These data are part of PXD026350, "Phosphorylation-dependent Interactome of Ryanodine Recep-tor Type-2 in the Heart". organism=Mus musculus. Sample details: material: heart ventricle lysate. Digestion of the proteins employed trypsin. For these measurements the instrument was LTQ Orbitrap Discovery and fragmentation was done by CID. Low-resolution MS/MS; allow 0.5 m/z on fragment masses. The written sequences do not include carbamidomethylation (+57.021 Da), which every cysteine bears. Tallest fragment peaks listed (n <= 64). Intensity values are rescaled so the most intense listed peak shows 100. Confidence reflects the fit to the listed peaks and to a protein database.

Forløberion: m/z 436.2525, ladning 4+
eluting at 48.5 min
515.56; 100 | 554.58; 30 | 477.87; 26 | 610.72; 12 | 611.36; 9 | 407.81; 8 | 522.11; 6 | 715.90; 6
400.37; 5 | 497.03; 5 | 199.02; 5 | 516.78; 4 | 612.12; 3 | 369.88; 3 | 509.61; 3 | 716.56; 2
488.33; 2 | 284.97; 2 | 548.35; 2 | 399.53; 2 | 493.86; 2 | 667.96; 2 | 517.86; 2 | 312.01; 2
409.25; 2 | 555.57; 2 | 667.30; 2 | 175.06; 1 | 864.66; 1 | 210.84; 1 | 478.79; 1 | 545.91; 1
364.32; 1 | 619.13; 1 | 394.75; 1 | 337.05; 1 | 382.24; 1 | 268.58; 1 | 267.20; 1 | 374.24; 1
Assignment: VVLPLIDQYFKNHR
Conf.: 0.99
Elemental formula: C82H128N22O20 | Theoretical neutral mass: 1740.9675 Da | Bonds covered: 5 of 13 | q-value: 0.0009 | From protein: Ryanodine receptor 2 (Ryr2, E9Q401) | Species: Mus musculus | Precursor neutral mass: 1740.981 Da
Matched peaks:
* 199.02 = b2
* 369.88 = y8^3
* 477.87 = y11^3
* 497.03 = y7^2
* 515.56 = y12^3
* 522.11 = b5
* 554.58 = y8^2
* 610.72 = y9^2